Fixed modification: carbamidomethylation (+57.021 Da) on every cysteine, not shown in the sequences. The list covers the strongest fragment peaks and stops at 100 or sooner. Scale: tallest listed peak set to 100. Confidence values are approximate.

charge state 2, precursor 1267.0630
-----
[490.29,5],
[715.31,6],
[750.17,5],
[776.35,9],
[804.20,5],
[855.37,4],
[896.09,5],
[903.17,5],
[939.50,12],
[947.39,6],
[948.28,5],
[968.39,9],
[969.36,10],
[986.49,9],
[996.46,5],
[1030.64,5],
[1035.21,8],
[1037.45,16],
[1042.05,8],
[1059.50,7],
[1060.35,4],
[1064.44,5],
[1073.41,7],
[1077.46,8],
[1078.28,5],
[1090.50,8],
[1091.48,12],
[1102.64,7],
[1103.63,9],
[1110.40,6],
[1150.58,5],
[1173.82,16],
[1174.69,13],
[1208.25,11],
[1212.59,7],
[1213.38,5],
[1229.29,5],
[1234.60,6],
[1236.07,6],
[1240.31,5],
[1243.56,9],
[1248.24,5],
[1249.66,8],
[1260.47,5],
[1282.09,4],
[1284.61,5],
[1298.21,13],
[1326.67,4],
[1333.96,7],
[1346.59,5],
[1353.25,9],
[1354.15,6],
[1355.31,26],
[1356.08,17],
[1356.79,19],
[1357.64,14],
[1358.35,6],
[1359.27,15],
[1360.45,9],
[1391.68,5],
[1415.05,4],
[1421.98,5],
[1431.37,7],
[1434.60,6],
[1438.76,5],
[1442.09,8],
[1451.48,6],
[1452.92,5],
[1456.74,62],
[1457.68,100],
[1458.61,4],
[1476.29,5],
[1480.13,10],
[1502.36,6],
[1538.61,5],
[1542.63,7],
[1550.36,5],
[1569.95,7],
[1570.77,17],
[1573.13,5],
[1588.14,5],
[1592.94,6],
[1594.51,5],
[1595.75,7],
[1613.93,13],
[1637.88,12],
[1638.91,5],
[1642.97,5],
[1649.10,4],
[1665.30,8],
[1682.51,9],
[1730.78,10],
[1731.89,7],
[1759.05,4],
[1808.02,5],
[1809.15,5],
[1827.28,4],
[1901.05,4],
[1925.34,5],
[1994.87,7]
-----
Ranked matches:
- (fo)-SGAGTEDSACIPWAYYSTVDQVK | 0.30
Observed mass: 2532.111 Da
Explained peaks:
* 715.31 = b8-H2O
* 776.35 = y7 or a9
* 804.20 = b9
* 939.50 = y8
* 1059.50 = b11-H2O
* 1060.35 = b11-H2O 13C
* 1077.46 = b11
* 1078.28 = b11 13C
* 1102.64 = y9
* 1173.82 = y10
* 1174.69 = y10 13C
* 1438.76 = y12-H2O
* 1456.74 = y12
* 1569.95 = y13

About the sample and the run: Source organism: Homo sapiens. Sample details: material: blood plasma, immunodepleted of 14 abundant proteins. The enzyme used for digestion was trypsin. Acquired on LTQ Orbitrap Elite with CID. Fragment masses are of low resolution, good to about 0.5 m/z.